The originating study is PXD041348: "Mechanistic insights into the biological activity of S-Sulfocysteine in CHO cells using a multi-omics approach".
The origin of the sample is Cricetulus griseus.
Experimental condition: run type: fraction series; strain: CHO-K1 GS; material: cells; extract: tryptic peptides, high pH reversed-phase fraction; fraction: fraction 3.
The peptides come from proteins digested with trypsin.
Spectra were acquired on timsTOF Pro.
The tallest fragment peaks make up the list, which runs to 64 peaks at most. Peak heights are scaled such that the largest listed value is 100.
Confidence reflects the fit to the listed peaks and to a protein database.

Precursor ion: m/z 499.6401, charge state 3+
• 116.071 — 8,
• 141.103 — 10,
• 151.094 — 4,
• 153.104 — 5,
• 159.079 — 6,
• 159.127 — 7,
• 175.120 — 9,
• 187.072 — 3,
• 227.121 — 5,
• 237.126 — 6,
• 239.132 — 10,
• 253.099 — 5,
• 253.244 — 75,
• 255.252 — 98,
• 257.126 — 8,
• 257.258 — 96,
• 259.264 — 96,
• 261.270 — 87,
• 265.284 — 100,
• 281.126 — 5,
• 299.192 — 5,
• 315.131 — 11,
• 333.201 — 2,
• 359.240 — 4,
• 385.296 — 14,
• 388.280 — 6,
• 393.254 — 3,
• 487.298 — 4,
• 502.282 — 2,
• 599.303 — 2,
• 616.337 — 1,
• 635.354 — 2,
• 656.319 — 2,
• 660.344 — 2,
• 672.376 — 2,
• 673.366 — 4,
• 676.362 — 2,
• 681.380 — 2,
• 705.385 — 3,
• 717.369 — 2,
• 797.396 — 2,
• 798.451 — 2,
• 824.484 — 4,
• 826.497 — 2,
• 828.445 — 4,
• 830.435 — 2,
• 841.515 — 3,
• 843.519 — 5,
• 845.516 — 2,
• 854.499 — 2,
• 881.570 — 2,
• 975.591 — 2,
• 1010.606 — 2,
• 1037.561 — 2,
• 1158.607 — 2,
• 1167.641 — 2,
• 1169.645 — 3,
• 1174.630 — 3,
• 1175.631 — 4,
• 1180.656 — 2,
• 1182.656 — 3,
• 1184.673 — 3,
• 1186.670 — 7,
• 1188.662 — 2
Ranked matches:
#1 [TMTpro]-SK[TMTpro]GEQIAR (confidence 90%)
Modified residues: a TMTpro tag on the N-terminus and a TMTpro tag on K2
Theoretical neutral mass: 1495.8968 Da
Error: +1.1 ppm
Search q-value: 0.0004
From protein: small monomeric GTPase (Rab10, A0A8C2MKJ3)
Taxon: Cricetulus griseus
Observed mass: 1495.898 Da
Order not shown by the fragments: S1-K2, I6-A7
Peak annotations: 175.120 y1, 359.240 y3, 487.298 y4, 599.303 y5-17, 616.337 y5, 673.366 y6, 881.570 b3, 1010.606 b4